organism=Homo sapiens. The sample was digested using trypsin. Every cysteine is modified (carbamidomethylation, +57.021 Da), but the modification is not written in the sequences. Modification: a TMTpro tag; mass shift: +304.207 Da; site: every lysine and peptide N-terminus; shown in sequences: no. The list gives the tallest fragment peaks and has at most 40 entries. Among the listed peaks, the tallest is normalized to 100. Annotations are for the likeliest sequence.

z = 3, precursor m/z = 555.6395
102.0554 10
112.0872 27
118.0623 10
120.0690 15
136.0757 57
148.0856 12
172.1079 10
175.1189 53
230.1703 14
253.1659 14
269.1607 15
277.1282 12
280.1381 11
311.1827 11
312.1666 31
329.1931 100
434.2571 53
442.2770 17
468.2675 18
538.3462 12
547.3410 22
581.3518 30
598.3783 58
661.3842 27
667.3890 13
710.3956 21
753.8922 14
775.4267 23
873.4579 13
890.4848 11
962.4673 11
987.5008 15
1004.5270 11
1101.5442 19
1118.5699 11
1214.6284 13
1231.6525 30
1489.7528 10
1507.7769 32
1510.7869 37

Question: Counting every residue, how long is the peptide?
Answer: It has 11 residues.

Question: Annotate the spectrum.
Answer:
102.0554: imm. E
112.0872: imm. R-NH3
136.0757: imm. Y
175.1189: y1
311.1827: y3-H2O
312.1666: y3-NH3
329.1931: y3
434.2571: b1
468.2675: y4-NH3
547.3410: b2
581.3518: y5-NH3
598.3783: y5
661.3842: b3
710.3956: y6-NH3
775.4267: b4
873.4579: y7-NH3
890.4848: y7
987.5008: y8-NH3
1004.5270: y8
1101.5442: y9-NH3
1118.5699: y9
1214.6284: y10-NH3
1231.6525: y10

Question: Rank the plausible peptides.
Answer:
#1 ELNNYEIRPGR (very strong)

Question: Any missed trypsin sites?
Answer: Zero missed sites.

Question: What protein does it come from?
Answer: RNA-binding protein 47 (RBM47, A0AV96), residues 130 to 140.